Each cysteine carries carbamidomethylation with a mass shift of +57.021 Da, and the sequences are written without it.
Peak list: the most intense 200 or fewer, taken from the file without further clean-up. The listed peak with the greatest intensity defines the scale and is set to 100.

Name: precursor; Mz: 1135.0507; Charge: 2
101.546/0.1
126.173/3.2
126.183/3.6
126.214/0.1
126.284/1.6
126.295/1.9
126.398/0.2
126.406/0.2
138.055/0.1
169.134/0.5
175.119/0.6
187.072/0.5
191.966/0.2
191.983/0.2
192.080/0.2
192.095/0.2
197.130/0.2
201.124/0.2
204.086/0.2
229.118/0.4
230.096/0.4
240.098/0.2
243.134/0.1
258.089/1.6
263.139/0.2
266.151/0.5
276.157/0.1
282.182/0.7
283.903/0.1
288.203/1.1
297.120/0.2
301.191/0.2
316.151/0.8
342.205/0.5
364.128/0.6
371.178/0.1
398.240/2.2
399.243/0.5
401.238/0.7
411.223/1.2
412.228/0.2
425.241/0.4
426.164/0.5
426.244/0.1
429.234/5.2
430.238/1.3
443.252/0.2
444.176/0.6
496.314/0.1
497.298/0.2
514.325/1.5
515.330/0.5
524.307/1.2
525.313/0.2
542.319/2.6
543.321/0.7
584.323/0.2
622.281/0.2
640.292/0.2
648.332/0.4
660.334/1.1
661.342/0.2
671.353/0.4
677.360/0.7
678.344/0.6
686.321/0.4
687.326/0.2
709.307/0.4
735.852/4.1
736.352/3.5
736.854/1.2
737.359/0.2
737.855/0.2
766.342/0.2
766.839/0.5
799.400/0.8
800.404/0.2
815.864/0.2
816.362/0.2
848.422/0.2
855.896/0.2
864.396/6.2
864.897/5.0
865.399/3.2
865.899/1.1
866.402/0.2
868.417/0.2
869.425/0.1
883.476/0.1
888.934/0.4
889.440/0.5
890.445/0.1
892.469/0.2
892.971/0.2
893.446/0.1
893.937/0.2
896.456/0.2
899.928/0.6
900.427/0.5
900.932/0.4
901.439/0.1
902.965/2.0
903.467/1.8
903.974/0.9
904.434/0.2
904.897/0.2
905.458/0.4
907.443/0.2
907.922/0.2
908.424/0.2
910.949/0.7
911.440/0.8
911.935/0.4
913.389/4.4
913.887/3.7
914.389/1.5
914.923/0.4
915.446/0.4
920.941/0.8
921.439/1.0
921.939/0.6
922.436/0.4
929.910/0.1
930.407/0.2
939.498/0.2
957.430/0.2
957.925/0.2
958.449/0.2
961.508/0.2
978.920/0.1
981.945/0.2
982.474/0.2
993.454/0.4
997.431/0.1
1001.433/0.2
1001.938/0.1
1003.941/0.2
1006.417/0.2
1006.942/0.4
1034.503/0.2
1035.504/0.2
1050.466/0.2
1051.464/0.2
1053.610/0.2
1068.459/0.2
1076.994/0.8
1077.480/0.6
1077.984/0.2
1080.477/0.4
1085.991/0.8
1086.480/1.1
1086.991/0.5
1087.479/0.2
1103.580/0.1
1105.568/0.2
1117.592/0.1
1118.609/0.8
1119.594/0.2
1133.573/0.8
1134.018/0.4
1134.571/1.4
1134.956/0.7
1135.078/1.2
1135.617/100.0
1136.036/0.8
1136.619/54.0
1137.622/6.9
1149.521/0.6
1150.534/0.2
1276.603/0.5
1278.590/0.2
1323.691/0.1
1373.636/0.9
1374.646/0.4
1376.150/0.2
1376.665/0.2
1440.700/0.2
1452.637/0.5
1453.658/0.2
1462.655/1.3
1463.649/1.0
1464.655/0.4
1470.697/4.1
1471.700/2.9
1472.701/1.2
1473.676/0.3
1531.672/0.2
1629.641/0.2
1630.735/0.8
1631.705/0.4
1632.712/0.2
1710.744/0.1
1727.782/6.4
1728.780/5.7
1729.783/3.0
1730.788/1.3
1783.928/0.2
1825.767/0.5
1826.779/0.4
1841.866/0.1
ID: LSVEIPCPPPVSEADSSIDEK [high]
Modified residues: only the fixed ones
Monoisotopic mass: 2268.0831 Da
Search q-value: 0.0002
Organism: Rattus norvegicus
Ions assigned:
  169.134 PV-CO internal
  187.072 AD internal
  197.130 PV internal
  201.124 b2
  229.118 VE internal
  230.096 PC-CO internal
  243.134 EI internal
  258.089 PC internal
  276.157 y2
  282.182 b3-H2O
  316.151 SVE internal
  342.205 VEI internal
  371.178 IPC internal
  401.238 a4
  411.223 b4-H2O
  412.228 b4-H2O isotope
  429.234 b4
  430.238 b4 isotope
  514.325 a5
  515.330 a5 isotope
  524.307 b5-H2O
  525.313 b5-H2O isotope
  542.319 b5
  543.321 b5 isotope
  678.344 y6
  735.852 y14++
  736.352 y14++ isotope
  736.854 y14++ 2nd isotope
  737.359 y14++ 3rd isotope
  799.400 b7
  800.404 b7 isotope
  815.864 y15++
  816.362 y15++ isotope
  855.896 y16-NH3++
  864.396 y8
  865.399 y8 isotope
  866.402 y8 2nd isotope
  896.456 b8
  920.941 y17++
  921.439 y17++ isotope
  921.939 y17++ 2nd isotope
  922.436 y17++ 3rd isotope
  993.454 y9
  1080.477 y10
  1276.603 y12
  1373.636 y13
  1374.646 y13 isotope
  1470.697 y14
  1471.700 y14 isotope
  1472.701 y14 2nd isotope
  1630.735 y15
  1710.744 y16-NH3
  1727.782 y16
  1728.780 y16 isotope
  1729.783 y16 2nd isotope
  1730.788 y16 3rd isotope

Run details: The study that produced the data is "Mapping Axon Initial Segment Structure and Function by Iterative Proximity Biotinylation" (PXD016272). Sample from Rattus norvegicus. Sample details: strain: Sprague-Dawley; material: primary hippocampal neurons; extract: streptavidin pull-down of biotinylated proteins. Proteolytic enzyme: trypsin. Tandem mass spectra were obtained by HCD.